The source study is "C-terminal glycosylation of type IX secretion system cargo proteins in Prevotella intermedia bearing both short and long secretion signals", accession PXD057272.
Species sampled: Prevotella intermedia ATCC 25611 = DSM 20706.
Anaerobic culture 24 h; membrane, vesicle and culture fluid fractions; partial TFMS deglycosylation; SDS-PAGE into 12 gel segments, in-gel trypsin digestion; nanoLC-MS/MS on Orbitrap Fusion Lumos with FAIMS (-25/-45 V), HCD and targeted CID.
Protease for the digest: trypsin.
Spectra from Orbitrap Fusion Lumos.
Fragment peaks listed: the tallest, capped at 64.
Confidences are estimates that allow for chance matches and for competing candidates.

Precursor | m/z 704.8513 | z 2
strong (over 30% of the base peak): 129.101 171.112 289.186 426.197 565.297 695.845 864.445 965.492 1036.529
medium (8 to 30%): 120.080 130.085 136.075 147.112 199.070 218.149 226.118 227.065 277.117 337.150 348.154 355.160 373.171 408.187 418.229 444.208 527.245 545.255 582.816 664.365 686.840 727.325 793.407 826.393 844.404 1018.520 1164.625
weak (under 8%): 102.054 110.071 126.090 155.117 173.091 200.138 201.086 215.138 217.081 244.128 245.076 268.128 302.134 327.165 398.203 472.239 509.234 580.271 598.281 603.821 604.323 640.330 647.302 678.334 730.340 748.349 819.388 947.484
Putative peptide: [Acetyl]-SDKATAEVFEAAK (good)
Mods: acetylation on the N-terminus
Elemental formula: C61H97N15O23
Mass error: -0.1 ppm
Bond coverage: 12 of 12
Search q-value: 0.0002
Observed mass: 1407.688 Da
Order taken from the database: none
Fragment assignments: y1-H2O at 129.101, y9 at 965.492, y10 at 1036.529, y8 at 864.445, p-H2O++ at 695.845, b4-H2O at 426.197, y5 at 565.297, y3 at 289.186, y1 at 147.112, b3-H2O at 355.160, y7 at 793.407, b4 at 444.208, y2 at 218.149, y6 at 664.365, y11++ at 582.816, b2-H2O at 227.065, immonium F at 120.080, y4 at 418.229, y1-NH3 at 130.085, int FE at 277.117, y11 at 1164.625, b3 at 373.171, b8 at 844.404, int FEA at 348.154, y10-H2O at 1018.520, b5-H2O at 527.245, b8-H2O at 826.393, b5 at 545.255, b7-H2O at 727.325, y9-H2O at 947.484, int DK at 244.128, b6-H2O at 598.281, y2-H2O at 200.138, a1 at 102.054, b2 at 245.076, int TAE at 302.134, a2 at 217.081, int AE at 201.086, y12++ at 640.330, int AT at 173.091